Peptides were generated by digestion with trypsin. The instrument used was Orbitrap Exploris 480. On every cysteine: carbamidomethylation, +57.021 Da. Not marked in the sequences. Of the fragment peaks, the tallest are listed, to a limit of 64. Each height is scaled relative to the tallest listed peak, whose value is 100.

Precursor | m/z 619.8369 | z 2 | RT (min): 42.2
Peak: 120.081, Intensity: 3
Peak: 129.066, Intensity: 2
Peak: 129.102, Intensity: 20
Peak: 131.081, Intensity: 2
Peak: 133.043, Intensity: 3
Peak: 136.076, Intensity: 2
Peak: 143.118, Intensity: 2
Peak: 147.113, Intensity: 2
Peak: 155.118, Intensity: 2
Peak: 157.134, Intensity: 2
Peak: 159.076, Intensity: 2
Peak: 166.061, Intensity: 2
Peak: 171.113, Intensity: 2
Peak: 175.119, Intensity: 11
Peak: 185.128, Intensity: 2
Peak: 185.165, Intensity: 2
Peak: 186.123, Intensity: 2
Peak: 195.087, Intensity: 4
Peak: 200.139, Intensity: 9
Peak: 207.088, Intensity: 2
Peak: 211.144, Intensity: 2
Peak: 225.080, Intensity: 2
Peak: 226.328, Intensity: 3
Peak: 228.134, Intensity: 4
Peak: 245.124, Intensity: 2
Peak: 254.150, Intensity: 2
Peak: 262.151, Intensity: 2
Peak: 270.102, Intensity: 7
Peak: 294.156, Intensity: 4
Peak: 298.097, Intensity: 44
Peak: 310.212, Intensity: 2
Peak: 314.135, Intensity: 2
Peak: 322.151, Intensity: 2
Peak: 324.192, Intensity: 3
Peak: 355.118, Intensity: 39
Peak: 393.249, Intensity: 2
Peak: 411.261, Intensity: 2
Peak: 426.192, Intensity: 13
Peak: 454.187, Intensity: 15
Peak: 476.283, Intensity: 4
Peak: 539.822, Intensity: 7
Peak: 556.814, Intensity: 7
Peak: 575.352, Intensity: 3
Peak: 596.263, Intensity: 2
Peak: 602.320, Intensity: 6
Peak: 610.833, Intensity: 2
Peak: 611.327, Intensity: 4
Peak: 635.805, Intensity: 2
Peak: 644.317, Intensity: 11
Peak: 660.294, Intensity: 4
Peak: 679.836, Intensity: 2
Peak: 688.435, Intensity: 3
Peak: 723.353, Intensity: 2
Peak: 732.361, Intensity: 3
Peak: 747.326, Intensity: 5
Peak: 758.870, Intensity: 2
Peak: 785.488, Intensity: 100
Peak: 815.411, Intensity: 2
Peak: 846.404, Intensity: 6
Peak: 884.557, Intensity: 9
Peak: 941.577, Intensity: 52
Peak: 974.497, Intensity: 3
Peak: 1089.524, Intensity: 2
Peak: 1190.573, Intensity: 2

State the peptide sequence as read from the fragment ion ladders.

At charge 2+, a precursor m/z of 619.8369 gives a neutral mass of 1237.659 Da.

Stepping through the y ions from the C-terminus, beginning from water plus a proton (19.018):
y1 175.119: +156.101 = R
y2 262.151: +87.032 = S
y4 476.283: +214.132 = maybe L/I + T; order not shown
y5 575.352: +99.069 = V
y6 688.435: +113.083 = L/I
y7 785.488: +97.053 = P
y8 884.557: +99.069 = V
y9 941.577: +57.020 = G
Delta mass, final y ion to intact peptide (MH+): 297.09 = maybe C(+57.02) + H; order not shown

The b series is read from the N-terminus and starts from a proton (1.007):
b2 298.097: +297.090 = maybe C(+57.02) + H; order not shown
b3 355.118: +57.021 = G
b4 454.187: +99.069 = V

Partial sequence: [gap 297.090]GVPLV[gap 214.132]SR. L is written for L/I.

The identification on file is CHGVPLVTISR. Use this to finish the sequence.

297.090 Da is C[Carbamidomethyl]H, whose residues add up to 297.090.
214.132 Da is TI, whose residues add up to 214.132.
Its calculated mass is 1237.660 Da, and the precursor gives 1237.659.

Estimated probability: 99%
Annotated peaks:
  785.49 y7
  941.58 y9
  298.10 b2
  355.12 b3
  454.19 b4
  426.19 a4
  175.12 y1
  884.56 y8
  270.10 a2
  539.82 y10(2+)
  294.16 int HGV
  611.33 parent-NH3(2+)
  476.28 y4
  195.09 int HG
  575.35 y5
  688.44 y6
  133.04 a1
  211.14 int PL
  245.12 y2-NH3
  310.21 int VPL
  393.25 y7(2+)
  411.26 int PLVT
  610.83 parent-H2O(2+)
  254.15 int GVP
  262.15 y2
Another precursor seems to contribute: QVLASAPTDKNLCHFR, 3+, precursor 619.65. Ions: b2 228.13, y5 732.36, y6 846.40, y7 974.50, y8 1089.52, y9 1190.57